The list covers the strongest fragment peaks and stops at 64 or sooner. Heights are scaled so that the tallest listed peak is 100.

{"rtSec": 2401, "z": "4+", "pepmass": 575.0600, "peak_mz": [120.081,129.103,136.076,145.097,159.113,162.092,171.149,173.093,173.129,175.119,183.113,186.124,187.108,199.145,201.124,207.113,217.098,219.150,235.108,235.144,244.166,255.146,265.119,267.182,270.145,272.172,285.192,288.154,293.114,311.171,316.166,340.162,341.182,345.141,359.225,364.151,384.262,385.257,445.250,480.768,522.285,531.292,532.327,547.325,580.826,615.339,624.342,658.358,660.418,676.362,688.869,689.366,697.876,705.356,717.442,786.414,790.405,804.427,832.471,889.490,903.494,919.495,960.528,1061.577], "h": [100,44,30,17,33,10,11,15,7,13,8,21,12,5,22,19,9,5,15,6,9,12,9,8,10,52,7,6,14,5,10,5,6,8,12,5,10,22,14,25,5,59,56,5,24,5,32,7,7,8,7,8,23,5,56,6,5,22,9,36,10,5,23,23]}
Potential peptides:
  GKVVYEAGVFSVTAGDGKFIPR	0.90
Chemical formula: C106H165N27O30
Monoisotopic mass: 2296.2216 Da
Matched intensity: 90%
Backbone bonds with an ion: 19 of 21
Species: Homo sapiens
Precursor neutral mass: 2296.211 Da
Annotation: y1 at 175.119, y2 at 272.172, y3 at 385.257, y4 at 532.327, y5 at 660.418, y6 at 717.442, y6(2+) at 359.225, y7 at 832.471, y8 at 889.490, y8(2+) at 445.250, y9 at 960.528, y9(2+) at 480.768, y10 at 1061.577, y10(2+) at 531.292, y11(2+) at 580.826, y12(2+) at 624.342, y13(2+) at 697.876, b2 at 186.124, b3 at 285.192, b4 at 384.262, b5 at 547.325, b6 at 676.362, b8 at 804.427, b9 at 903.494, y2-17 at 255.146, y10-18(2+) at 522.285, y12-18(2+) at 615.339, y13-18(2+) at 688.869, y13-17(2+) at 689.366, b3-18 at 267.182, b6-18 at 658.358, b8-18 at 786.414, internal-TA-28 at 145.097, internal-SV-28 at 159.113, internal-VV-28 at 171.149, internal-TA at 173.093, internal-VT-28 at 173.129, internal-VT-18 at 183.113, internal-SV at 187.108, internal-VV at 199.145, internal-VT at 201.124, internal-FS-28 at 207.113, internal-FS-18 at 217.098, internal-FS at 235.108, internal-YE-28 at 265.119, internal-SVT-18 at 270.145, internal-SVT at 288.154, internal-YE at 293.114, internal-TAGD at 345.141, internal-YEA at 364.151, F immonium at 120.081, Y immonium at 136.076

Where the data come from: The analysed material came from Homo sapiens. The protease used was trypsin. Fragmentation | HCD.